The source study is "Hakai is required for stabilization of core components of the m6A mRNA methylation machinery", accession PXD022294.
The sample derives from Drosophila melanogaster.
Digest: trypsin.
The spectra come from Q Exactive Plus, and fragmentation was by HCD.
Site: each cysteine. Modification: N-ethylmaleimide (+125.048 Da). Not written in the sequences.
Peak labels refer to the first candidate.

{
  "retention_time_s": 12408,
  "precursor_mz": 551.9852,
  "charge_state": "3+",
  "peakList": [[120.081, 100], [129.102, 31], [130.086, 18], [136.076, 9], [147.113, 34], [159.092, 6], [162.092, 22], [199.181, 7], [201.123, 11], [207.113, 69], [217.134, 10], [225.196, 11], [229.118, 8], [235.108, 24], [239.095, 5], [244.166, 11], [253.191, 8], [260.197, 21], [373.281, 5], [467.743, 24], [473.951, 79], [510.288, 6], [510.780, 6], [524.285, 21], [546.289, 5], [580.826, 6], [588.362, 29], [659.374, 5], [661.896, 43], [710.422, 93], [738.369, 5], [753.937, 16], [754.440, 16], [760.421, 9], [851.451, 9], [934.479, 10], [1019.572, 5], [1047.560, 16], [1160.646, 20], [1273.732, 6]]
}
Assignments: Imm-F at 120.08; y1-H2O+ at 129.10; y1-NH3+ at 130.09; Imm-Y at 136.08; y1+ at 147.11; a2+ at 207.11; b2+ at 235.11; y2+ at 260.20; y3+ at 373.28; y11+++ at 473.95; y9++ at 588.36; y10++ at 661.90; y11++ at 710.42; y12++ at 753.94; y12++ iso1 at 754.44
Match: FSPFYRLEQIIIK
Conf.: secure
Lower-ranked matches: nothing close
Mods: none
Molecular formula: C81H124N18O19
Share of listed intensity explained: 70%
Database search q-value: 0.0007
Protein match: NPC1 protein (Npc1a, Q9U5W1)
Measured neutral mass: 1652.934 Da
Order not shown by the fragments: Y5-I10